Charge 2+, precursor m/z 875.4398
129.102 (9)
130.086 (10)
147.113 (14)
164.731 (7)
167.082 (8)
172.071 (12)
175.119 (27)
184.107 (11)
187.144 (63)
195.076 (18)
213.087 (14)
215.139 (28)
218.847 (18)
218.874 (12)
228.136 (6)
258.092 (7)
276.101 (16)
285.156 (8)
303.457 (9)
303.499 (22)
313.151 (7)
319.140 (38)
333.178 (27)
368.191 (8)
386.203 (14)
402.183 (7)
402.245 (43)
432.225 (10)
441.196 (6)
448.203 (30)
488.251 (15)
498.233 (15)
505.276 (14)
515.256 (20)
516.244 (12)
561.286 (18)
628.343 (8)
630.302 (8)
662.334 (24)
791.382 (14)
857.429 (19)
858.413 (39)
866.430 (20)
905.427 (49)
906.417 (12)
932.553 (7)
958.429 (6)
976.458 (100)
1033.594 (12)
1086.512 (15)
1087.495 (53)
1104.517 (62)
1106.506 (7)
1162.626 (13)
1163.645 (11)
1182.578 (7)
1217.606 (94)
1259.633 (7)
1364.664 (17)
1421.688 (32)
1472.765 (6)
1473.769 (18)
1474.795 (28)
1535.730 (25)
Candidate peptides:
#1 TLNGFLQANETIDGEK [99%]
Modified residues: none; Molecular formula: C75H120N20O28; Error: +4.0 ppm; Matched intensity: 64%; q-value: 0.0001; From protein: Importin-9 (Ipo9, Q9VGP4); Organism: Drosophila melanogaster; Measured neutral mass: 1748.865 Da; Residues whose order the peaks leave open: T1-L2, G14-E15
Ions assigned: 129.102 -> y1-H2O, 130.086 -> y1-NH3, 147.113 -> y1, 172.071 -> internal-NG, 187.144 -> a2, 215.139 -> b2, 228.136 -> internal-LN, 285.156 -> internal-LNG, 319.140 -> internal-NGF, 333.178 -> y3, 368.191 -> b4-H2O, 386.203 -> b4, 432.225 -> internal-LNGF, 448.203 -> y4, 515.256 -> b5-H2O, 516.244 -> b5-NH3, 561.286 -> y5, 628.343 -> b6-H2O, 662.334 -> y6, 791.382 -> y7, 866.430 -> precursor-H2O^2+, 905.427 -> y8, 976.458 -> y9, 1086.512 -> y10-H2O, 1087.495 -> y10-NH3, 1104.517 -> y10, 1217.606 -> y11, 1364.664 -> y12, 1421.688 -> y13, 1535.730 -> y14

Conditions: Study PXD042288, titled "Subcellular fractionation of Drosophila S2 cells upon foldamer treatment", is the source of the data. The biological source of the sample is Drosophila melanogaster. The study examines how synthetic foldamers that mimic double-stranded DNA affect the chromatin-bound proteome, with a focus on interference with the origin recognition complex. Drosophila cells were grown with 10 µM foldamer or without foldamer for 48 h, then separated into subcellular fractions for proteomic comparison. Conditions of this sample: material: cultured cells; medium: Schneider's Drosophila medium; time: 48 h. The digestion used trypsin. Run on Q Exactive HF, fragmented with HCD.